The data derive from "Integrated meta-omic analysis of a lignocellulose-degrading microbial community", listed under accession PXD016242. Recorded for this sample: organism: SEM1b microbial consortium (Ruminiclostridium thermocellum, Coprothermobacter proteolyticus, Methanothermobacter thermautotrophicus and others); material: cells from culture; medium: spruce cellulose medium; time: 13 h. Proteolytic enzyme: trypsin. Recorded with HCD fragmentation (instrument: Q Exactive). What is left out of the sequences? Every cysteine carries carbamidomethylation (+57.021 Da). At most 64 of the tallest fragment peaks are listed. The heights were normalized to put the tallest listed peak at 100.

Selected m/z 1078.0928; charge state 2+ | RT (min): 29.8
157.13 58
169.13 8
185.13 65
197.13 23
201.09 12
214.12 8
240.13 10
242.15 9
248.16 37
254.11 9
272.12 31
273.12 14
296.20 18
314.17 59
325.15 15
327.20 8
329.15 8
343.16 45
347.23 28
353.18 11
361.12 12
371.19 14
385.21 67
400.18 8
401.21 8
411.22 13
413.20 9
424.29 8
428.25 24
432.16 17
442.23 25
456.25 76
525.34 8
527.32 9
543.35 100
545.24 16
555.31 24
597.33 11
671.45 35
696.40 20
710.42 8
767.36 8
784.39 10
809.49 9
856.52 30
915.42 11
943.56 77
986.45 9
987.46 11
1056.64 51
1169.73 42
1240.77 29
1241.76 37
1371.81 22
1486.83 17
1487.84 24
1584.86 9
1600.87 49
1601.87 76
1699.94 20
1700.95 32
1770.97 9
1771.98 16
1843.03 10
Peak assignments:
ion	m/z
y_2 +TK	248.16
y_3 +V	347.23
y_5 +PV	543.35
y_6 +K	671.45
y_8 +GQ	856.52
y_9 +S	943.56
y_10 +I	1056.64
y_11 +L	1169.73
y_12 +A	1240.77
y_13 +M	1371.81
y_14 +D	1486.83
y_15 +N	1600.87
y_16 +V	1699.94
y_17 +A	1770.97
b_2 +AI	185.13
b_3 +E	314.17
b_4 +A	385.21
b_5 +A	456.25
b_6 +V	555.31
b_8 +ND	784.39
b_9 +M	915.42
y_5-H2O	525.34
b_8-NH3	767.36
a_2	157.13
a_5	428.25
a_6	527.32
internal-PV-CO	169.13
internal-PV	197.13
internal-EA	201.09
internal-VN	214.12
internal-AAV	242.15
internal-EAA-H2O	254.11
internal-EAA	272.12
internal-SGQ	273.12
internal-PVV	296.20
internal-VND	329.15
internal-NDM	361.12
internal-EAAV	371.19
internal-AVND	400.18
internal-SGQK	401.21
internal-KPVV	424.29
internal-NDMA	432.16
y_12 isotope	1241.76
y_14 isotope	1487.84
y_15 isotope	1601.87
y_16 isotope	1700.95
y_17 isotope	1771.98
Sequence: AIEAAVNDMALISGQKPVVTK, probability 99%
Molecular formula: C94H163N25O30S | Calculated mass: 2154.1718 Da | Precursor error: -0.4 ppm | Explained intensity: 85% | Backbone bonds with an ion: 16 of 20 | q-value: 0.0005 | Source protein: Large ribosomal subunit protein uL5 (rplE, A3DJI4) | Position in protein: 51-71 | Taxon: Acetivibrio thermocellus | Neutral mass: 2154.171 Da